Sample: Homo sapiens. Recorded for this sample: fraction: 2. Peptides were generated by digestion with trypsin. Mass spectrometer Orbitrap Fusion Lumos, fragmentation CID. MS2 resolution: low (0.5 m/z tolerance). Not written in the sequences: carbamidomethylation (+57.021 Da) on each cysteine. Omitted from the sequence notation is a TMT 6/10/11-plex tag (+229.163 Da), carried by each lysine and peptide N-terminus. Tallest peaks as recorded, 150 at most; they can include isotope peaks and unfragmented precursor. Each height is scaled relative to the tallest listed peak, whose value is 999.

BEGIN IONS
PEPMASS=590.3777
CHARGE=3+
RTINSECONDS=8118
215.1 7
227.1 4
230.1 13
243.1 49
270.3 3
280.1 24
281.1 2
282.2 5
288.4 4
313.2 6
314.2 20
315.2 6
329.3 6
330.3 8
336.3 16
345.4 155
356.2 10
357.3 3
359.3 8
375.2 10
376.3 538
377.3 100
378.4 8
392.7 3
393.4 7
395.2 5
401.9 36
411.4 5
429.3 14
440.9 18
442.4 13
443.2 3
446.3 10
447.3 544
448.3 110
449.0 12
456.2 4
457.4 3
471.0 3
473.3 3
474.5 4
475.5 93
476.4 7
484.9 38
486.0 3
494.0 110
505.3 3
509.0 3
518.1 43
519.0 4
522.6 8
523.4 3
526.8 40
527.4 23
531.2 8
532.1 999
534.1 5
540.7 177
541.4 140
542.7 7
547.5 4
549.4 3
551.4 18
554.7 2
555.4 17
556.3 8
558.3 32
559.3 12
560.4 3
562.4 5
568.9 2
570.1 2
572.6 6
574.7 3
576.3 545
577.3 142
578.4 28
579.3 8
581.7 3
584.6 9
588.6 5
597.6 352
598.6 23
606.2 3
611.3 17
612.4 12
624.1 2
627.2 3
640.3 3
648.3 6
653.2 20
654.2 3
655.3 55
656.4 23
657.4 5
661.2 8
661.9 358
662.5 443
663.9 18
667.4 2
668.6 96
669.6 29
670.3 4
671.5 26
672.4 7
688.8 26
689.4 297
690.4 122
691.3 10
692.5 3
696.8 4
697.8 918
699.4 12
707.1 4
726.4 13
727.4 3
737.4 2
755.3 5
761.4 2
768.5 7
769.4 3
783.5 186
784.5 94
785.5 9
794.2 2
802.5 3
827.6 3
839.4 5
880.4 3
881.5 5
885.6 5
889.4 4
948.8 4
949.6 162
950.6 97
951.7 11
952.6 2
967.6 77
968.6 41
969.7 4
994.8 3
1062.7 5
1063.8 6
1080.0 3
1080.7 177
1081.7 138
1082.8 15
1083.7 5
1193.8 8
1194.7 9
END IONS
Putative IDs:
1) VILLDPSIIEAK | 0.99
Modified residues: only the fixed ones; Molecular formula: C77[13C]8H147N15[15N]2O22; Mass error: -0.2 ppm; Bonds covered: 7 of 11; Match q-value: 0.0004; From protein: Sperm-associated antigen 1 (SPAG1, Q07617); Location: 717-728; Taxon: Homo sapiens; Neutral mass: 1768.111 Da
Identified fragments:
y1: 376.3
y2: 447.3
y3: 576.3
y4: 689.4
y4 2+: 345.4
y5 2+: 401.9
y7 2+: 494.0
b4: 668.6
b5: 783.5
b7: 967.6
b8: 1080.7
b8 2+: 540.7
b9 2+: 597.6
b10 2+: 661.9
b11 2+: 697.8
y3-H2O: 558.3
y4-H2O: 671.5
y10-H2O 2+: 655.3
b7-H2O: 949.6
b7-H2O 2+: 475.5
b8-H2O 2+: 532.1
a3: 527.4
y1 M+1: 377.3
y2 M+1: 448.3
y3-H2O M+1: 559.3
y3 M+1: 577.3
b4 M+1: 669.6
y4-H2O M+1: 672.4
y4 M+1: 690.4
b7-H2O M+1: 950.6
b8 M+1: 1081.7